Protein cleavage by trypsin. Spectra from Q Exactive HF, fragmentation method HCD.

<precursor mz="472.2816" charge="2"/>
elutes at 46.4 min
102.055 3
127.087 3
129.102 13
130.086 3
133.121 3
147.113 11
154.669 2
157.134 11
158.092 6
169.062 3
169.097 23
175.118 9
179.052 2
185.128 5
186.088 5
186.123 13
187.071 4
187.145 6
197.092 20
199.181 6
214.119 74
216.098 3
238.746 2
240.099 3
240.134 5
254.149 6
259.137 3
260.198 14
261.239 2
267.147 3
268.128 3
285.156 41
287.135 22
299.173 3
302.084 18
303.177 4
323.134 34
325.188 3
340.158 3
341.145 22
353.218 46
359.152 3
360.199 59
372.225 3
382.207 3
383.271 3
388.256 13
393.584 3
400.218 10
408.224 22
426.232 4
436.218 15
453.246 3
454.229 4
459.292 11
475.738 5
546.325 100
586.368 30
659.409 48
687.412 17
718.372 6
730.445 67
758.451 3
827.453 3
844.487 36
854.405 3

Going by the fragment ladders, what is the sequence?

The precursor is at m/z 472.2816, its charge is 2+, and its neutral mass is 942.549 Da.

y-ion ladder, read starting at the C-terminus, from H2O plus a proton (19.018):
y1 147.113: +128.095 = K
y2 260.198: +113.085 = L/I
y(n) 388.256: +128.058 = a gap (could be Q, or A + G, in either order)
y(n) 459.292: +71.036 = A
y(n) 546.325: +87.033 = S
y(n) 659.409: +113.084 = L/I
y(n) 730.445: +71.036 = A
y(n) 844.487: +114.042 = N
Going from the last y ion to the whole peptide (MH+): 99.07 = V

b series | from N-terminus | start H+ (1.007):
b2 214.119: +213.112 = a gap (could be G + R, or N + V, in either order)
b3 285.156: +71.037 = A

Result: VNALSA<128.058>LK, incomplete where a mass is shown. L = Leu or Ile.

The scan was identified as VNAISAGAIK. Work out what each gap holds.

128.058: GA, 128.059 by calculation
Total: 942.550 Da calculated, 942.549 Da from the precursor.

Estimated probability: 0.99
Ion assignments: 129.102 y1-H2O, 130.086 y1-NH3, 147.113 y1, 157.134 internal AI-CO, 158.092 internal NA-CO, 185.128 internal AI, 186.088 internal NA, 186.123 a2, 197.092 b2-NH3, 214.119 b2, 216.098 internal SAG, 260.198 y2, 267.147 b3-H2O, 268.128 b3-NH3, 285.156 b3, 287.135 internal SAGA, 299.173 internal NAI, 388.256 y4, 459.292 y5, 546.325 y6, 659.409 y7, 730.445 y8, 844.487 y9